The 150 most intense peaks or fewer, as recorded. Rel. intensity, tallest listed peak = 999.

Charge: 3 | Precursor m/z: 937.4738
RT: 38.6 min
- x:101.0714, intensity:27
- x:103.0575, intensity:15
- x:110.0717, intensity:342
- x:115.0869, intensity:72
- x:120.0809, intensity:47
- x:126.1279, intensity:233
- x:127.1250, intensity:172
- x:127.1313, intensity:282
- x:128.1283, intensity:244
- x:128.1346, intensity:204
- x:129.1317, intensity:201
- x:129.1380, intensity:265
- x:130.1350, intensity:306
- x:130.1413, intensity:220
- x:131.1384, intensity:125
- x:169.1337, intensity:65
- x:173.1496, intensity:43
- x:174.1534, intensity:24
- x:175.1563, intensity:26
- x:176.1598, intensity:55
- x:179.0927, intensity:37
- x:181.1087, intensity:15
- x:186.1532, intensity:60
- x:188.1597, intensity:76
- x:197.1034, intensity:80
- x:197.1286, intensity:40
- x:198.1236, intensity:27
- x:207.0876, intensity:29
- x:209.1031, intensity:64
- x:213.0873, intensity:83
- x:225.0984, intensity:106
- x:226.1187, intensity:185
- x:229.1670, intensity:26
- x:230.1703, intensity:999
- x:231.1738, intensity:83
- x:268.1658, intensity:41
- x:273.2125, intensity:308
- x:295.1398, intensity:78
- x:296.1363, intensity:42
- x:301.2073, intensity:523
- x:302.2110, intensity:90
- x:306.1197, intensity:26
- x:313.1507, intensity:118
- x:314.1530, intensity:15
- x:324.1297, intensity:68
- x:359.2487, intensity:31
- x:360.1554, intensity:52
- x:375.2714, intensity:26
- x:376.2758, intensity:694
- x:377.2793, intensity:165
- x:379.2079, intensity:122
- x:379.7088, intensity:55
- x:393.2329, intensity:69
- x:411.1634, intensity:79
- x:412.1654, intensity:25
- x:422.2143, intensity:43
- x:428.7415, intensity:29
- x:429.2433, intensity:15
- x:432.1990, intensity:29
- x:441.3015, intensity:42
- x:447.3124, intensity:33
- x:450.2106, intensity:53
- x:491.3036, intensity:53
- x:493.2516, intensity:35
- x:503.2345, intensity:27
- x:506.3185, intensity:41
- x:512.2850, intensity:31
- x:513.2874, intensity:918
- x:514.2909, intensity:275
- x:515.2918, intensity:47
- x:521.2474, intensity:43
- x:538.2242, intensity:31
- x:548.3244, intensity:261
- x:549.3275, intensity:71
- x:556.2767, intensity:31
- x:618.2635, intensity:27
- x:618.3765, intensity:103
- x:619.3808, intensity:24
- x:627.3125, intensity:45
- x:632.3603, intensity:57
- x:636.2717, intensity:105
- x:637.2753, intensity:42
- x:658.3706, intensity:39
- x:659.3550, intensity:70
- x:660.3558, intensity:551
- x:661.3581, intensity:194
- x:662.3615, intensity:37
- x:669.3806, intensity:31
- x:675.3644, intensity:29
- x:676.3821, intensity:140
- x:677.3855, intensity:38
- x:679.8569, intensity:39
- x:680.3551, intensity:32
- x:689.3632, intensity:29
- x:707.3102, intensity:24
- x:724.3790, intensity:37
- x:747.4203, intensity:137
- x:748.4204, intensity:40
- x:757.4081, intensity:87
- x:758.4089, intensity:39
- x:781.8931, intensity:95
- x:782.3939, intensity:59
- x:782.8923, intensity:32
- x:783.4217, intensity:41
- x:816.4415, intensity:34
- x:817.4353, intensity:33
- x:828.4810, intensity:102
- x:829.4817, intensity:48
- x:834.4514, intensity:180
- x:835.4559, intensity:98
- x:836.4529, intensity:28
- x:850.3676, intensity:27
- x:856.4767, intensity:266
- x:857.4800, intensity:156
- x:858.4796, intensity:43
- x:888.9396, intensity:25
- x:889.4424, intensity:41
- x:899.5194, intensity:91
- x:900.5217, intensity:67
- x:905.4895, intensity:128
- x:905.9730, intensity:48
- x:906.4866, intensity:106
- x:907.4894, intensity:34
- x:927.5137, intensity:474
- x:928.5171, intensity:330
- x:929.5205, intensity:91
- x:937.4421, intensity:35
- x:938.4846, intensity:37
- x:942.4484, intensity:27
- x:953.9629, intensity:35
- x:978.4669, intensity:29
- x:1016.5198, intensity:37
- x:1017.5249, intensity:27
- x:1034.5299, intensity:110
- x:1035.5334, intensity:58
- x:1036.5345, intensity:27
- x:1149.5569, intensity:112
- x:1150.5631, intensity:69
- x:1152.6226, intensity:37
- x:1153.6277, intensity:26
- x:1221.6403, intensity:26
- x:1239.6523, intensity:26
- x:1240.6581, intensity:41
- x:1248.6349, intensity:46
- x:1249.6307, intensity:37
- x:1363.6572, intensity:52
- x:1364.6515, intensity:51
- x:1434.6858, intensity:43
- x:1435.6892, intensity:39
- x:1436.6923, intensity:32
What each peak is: cleaved tag at 230.1703 | b3 at 513.2874 | y1 at 376.2758 | b4 at 660.3558 | b1 at 301.2073 | b7 at 927.5137 | imm(H) at 110.0717 | b7 M+1 at 928.5171 | a1 at 273.2125 | reporter ion at 130.1350 | reporter ion at 127.1313 | b3 M+1 at 514.2909 | b6 at 856.4767 | reporter ion at 129.1380 | y3 at 548.3244 | reporter ion at 128.1283 | reporter ion at 126.1279 | reporter ion at 130.1413 | reporter ion at 128.1346 | reporter ion at 129.1317 | b4 M+1 at 661.3581 | internal PQ at 226.1187 | y6 at 834.4514 | reporter ion at 127.1250 | y1 M+1 at 377.2793 | b6 M+1 at 857.4800 | y4 at 676.3821 | y5 at 747.4203 | y7 at 905.4895 | reporter ion at 131.1384 | internal PQS at 313.1507 | y9 at 1149.5569 | y8 at 1034.5299 | internal SH at 225.0984 | y7 M+1 at 906.4866 | internal PQSHAD at 636.2717 | a6 at 828.4810 | y6 M+1 at 835.4559 | b13++ at 781.8931 | a7 at 899.5194 | b7 M+2 at 929.5205 | b1 M+1 at 302.2110 | b5 at 757.4081 | internal PD at 213.0873 | cleaved tag M+1 at 231.1738 | internal SH-CO at 197.1034 | internal SHAD at 411.1634 | internal PQS-H2O at 295.1398 | y3 M+1 at 549.3275 | y4-NH3 at 659.3550 | y9 M+1 at 1150.5631 | internal HAD at 324.1297 | a7 M+1 at 900.5217 | internal PV-CO at 169.1337 | internal HA at 209.1031 | b13++ M+1 at 782.3939 | y8 M+1 at 1035.5334 | a4 at 632.3603 | y2 at 491.3036 | internal PQSH at 450.2106 | y11 at 1363.6572 | internal PDF at 360.1554 | y11 M+1 at 1364.6515 | a6 M+1 at 829.4817 | imm(F) at 120.0809 | b3 M+2 at 515.2918 | y10 at 1248.6349 | internal PDFPVA at 627.3125 | y12 at 1434.6858 | b6 M+2 at 858.4796 | internal PQSHA at 521.2474 | internal PQSHAD M+1 at 637.2753 | internal SHA at 296.1363 | internal PVA at 268.1658 | b15++ M+1 at 889.4424 | internal PV at 197.1286 | y5 M+1 at 748.4204 | y4-H2O at 658.3706 | b11-H2O++ at 679.8569 | y12 M+1 at 1435.6892 | b5 M+1 at 758.4089 | y4 M+1 at 677.3855 | b9 at 1152.6226 | y8-H2O at 1016.5198 | b12++ at 724.3790 | y10 M+1 at 1249.6307 | b4 M+2 at 662.3615 | y6-H2O at 816.4415 | y7 M+2 at 907.4894 | b13++ M+2 at 782.8923 | y12 M+2 at 1436.6923 | b11-H2O++ M+1 at 680.3551 | internal PDFPV at 556.2767 | y1-NH3 at 359.2487 | internal SH-H2O at 207.0876 | y6 M+2 at 836.4529 | y16++ at 942.4484 | y8-H2O M+1 at 1017.5249 | y8 M+2 at 1036.5345 | internal PQ-CO at 198.1236 | imm(Q) at 101.0714 | b10 at 1239.6523 | b9 M+1 at 1153.6277 | b10-H2O at 1221.6403 | b15++ at 888.9396 | internal SHAD M+1 at 412.1654 | internal PQS M+1 at 314.1530 | internal HA-CO at 181.1087
Plausible peptides: {"(+229.16)-APDFPVAPQSHADVDEASAQGDK(+229.16)": "99%"}
Precursor mass error: +2.5 ppm; Backbone bonds with an ion: 20 of 22; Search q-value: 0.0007; Protein: Transforming, acidic coiled-coil containing protein 2 (Tacc2, E9Q8T1); Taxon: Mus musculus; Neutral mass: 2809.400 Da

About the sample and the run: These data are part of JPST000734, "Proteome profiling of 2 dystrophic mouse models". Taxon: Mus musculus. Proteins were cut into peptides with trypsin. Which instrument and fragmentation? Q Exactive and HCD.